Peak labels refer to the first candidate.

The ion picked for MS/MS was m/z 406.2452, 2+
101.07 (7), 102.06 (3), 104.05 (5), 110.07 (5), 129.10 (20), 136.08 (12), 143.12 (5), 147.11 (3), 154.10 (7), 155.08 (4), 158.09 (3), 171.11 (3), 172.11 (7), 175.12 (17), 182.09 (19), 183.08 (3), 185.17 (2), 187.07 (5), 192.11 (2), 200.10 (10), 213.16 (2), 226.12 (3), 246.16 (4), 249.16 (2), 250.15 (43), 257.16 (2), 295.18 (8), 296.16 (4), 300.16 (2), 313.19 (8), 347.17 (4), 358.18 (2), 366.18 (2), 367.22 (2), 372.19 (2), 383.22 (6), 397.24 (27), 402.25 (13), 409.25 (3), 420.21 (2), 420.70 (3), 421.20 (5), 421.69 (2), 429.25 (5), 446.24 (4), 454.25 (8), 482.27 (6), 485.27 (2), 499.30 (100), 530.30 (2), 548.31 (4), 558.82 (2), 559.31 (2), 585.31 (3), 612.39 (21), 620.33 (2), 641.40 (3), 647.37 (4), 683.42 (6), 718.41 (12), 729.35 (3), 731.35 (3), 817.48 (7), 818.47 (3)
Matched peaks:
499.30  y5
250.15  y5²⁺
397.24  precursor-H2O²⁺
612.39  y6
182.09  b2-H2O
175.12  y1
402.25  y4
200.10  b2
313.19  b3
295.18  b3-H2O
172.11  a2
101.07  a1
683.42  y7
482.27  y5-NH3
143.12  internal AV-CO
155.08  internal PG
296.16  b3-NH3
158.09  y1-NH3
226.12  internal PGA
171.11  internal AV
183.08  b2-NH3
Candidate: QALPGAVR
Estimated confidence: 99%
Elemental formula: C35H62N12O10
Calculated monoisotopic mass: 810.4712 Da
Mass error: +5.7 ppm
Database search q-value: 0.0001
Source protein: PUA domain protein (DEACI_1932, A0A8S0W341)
Position in protein: 335-342
Measured neutral mass: 810.476 Da
Order taken from the database: G5-V7
Looks chimeric with: VGEIVAVKEGSK (3+), giving y1 147.11, y4 420.21, y5 548.31, y7 718.41, y8 817.48

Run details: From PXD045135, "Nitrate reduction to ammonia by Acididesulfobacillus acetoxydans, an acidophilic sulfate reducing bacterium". Sample origin: Acididesulfobacillus acetoxydans. Experimental condition: strain: DSM 29876; material: cells; medium: anoxic basal medium with glycerol and yeast extract; time: mid-exponential phase; treatment: sulfate as electron acceptor (20 mM sulfate). Proteolytic enzyme: trypsin. Acquired on Orbitrap Exploris 480 with HCD.